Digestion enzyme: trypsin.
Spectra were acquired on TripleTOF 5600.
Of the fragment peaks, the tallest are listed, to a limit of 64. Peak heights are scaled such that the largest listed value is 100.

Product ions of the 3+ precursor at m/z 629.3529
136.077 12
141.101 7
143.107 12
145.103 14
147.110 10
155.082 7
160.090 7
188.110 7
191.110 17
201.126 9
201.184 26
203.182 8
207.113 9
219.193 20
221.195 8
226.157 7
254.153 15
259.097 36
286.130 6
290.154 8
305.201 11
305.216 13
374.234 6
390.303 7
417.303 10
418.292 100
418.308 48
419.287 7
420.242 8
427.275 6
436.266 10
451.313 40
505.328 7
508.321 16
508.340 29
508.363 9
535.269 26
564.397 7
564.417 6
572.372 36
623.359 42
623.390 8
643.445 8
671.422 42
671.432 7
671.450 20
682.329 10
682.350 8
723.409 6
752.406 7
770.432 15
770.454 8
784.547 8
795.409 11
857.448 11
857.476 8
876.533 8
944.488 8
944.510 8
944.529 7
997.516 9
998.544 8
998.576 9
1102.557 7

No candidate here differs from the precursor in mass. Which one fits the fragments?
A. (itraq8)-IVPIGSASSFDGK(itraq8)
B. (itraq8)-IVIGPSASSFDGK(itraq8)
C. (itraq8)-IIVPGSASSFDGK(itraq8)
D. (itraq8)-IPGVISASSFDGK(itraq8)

Best fit: D

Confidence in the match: 0.99
Peak annotations: 418.29 [b1], 623.36 [y3], 451.31 [y1], 572.37 [b3], 508.34 [y2], 770.43 [y4], 997.52 [y7-H2O], 857.48 [y5], 944.51 [y6], 671.43 [b4], 390.30 [a1], 1102.56 [y8], 226.16 [y1 2+], 752.41 [y4-H2O]